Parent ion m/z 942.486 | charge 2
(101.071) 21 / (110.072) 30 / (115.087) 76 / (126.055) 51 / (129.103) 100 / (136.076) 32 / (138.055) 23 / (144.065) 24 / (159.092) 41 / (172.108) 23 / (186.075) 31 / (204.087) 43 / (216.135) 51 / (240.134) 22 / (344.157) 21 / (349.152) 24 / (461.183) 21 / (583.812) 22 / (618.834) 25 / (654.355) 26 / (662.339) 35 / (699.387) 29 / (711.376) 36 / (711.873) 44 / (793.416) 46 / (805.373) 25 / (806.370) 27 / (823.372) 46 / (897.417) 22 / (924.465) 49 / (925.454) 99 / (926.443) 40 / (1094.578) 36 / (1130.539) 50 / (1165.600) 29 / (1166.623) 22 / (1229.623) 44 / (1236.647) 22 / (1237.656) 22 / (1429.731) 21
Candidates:
- GSQAAKHLMGLAAANYAGGP-[-0.9840] (near certain)
Mods: amidation on the C-terminus
Molecular formula: C81H130N26O24S
Monoisotopic mass: 1882.9472 Da
Share of listed intensity explained: 41%
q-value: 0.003
Observed mass: 1882.957 Da
Residues whose order the peaks leave open: G1-A4, A5-L8, G10-L11, Y16-G18
Assignments:
* 115.087 = y1
* 172.108 = y2
* 344.157 = b4
* 793.416 = b8
* 924.465 = b9
* 1094.578 = b11
* 1165.600 = b12
* 1236.647 = b13
* 618.834 = b13++
* 654.355 = b14++
* 711.376 = b15++
* 662.339 = b7-H2O
* 349.152 = int ANY
* 101.071 = immonium Q
* 110.072 = immonium H
* 136.076 = immonium Y
* 711.873 = b15++ isotope
* 1237.656 = b13 isotope

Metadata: The sample was taken from Diaphorina citri. The peptides went into the measurement without being digested by a protease. Which instrument? Orbitrap Fusion Lumos.